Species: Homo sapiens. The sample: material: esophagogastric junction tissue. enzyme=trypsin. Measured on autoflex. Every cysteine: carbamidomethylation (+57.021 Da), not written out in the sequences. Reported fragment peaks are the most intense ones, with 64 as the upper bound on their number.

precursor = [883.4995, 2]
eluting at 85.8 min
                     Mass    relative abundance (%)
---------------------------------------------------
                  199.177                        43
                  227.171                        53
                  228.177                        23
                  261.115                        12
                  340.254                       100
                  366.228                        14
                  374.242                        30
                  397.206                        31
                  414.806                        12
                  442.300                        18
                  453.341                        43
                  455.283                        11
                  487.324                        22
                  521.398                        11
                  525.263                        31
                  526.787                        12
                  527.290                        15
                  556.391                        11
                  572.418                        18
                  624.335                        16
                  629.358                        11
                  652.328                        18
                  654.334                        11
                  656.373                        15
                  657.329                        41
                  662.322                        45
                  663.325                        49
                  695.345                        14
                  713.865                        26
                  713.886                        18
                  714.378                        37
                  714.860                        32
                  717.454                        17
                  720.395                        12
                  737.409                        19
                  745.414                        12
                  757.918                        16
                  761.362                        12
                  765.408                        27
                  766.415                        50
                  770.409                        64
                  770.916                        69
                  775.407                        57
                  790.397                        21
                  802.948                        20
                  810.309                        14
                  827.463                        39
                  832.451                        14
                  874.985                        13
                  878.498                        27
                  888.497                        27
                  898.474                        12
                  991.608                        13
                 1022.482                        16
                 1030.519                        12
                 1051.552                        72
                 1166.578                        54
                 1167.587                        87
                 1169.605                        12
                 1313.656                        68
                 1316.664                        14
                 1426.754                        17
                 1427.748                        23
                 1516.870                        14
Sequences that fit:
1. LLLIFDYLLHQYSK | 0.99
PTMs: none
Calculated monoisotopic mass: 1764.9814 Da
Intensity explained: 52%
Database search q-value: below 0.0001
Source protein: E3 ubiquitin-protein ligase UBR4 (UBR4, Q5T4S7)
Species: Homo sapiens
Interpreted peaks: 397.206 (y3), 525.263 (y4), 662.322 (y5), 775.407 (y6), 888.497 (y7), 1051.552 (y8), 1166.578 (y9), 1313.656 (y10), 657.329 (y10++), 713.865 (y11++), 770.409 (y12++), 227.171 (b2), 340.254 (b3), 453.341 (b4), 878.498 (b7), 757.918 (b12-H2O++), 199.177 (a2), 874.985 (p-NH3++), 374.242 (LIF internal), 487.324 (LLIF internal), 770.916 (y12++ isotope)